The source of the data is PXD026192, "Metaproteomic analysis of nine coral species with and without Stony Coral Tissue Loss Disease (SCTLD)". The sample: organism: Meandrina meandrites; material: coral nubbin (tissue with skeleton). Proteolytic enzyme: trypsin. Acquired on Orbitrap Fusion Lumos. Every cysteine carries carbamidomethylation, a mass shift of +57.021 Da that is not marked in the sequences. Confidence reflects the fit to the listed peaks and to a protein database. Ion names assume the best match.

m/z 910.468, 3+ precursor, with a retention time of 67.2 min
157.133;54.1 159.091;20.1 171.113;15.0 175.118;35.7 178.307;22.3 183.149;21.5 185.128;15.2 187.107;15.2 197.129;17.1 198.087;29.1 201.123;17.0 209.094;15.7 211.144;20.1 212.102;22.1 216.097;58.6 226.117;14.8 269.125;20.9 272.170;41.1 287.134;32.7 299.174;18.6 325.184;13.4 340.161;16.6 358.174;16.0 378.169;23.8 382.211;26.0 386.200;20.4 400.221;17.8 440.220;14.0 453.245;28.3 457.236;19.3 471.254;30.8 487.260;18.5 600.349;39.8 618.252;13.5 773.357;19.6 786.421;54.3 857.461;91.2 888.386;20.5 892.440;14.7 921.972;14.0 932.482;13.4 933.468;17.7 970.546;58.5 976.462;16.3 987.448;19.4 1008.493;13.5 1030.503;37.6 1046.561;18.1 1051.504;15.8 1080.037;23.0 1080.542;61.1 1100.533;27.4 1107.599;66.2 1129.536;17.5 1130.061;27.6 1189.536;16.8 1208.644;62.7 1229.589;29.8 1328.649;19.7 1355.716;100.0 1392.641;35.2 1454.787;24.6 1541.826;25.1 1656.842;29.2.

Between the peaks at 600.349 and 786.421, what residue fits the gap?
Taking the difference yields 186.072, in agreement with tryptophan (W), residue mass 186.079.

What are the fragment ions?
y1 (175.118); y2 (272.170); y4 (487.260); y5 (600.349); y6 (786.421); y7 (857.461); y8 (970.546); y9 (1107.599); y10 (1208.644); y11 (1355.716); y12 (1454.787); y13 (1541.826); y14 (1656.842); y16^2 (921.972); y18^2 (1030.503); y19^2 (1080.037); b22^2 (1229.589); internal LA-CO (157.133); internal LA (185.128); internal SV (187.107); internal NT-H2O (198.087); internal NT (216.097); immonium W (159.091)

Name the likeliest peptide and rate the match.
INTEIVGCSVDSVFTHLAWINTPR (confidence 0.99)

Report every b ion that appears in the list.
b22.

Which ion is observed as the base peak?
The peak at m/z 1355.716 is y11: the last 11 residues (FTHLAWINTPR), charge 1+.

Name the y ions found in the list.
y1, y2, y4, y5, y6, y7, y8, y9, y10, y11, y12, y13, y14, y16, y18 and y19.

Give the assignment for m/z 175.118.
The peak at m/z 175.118 is the ion y1, which here means the last residue (R), charge 1+.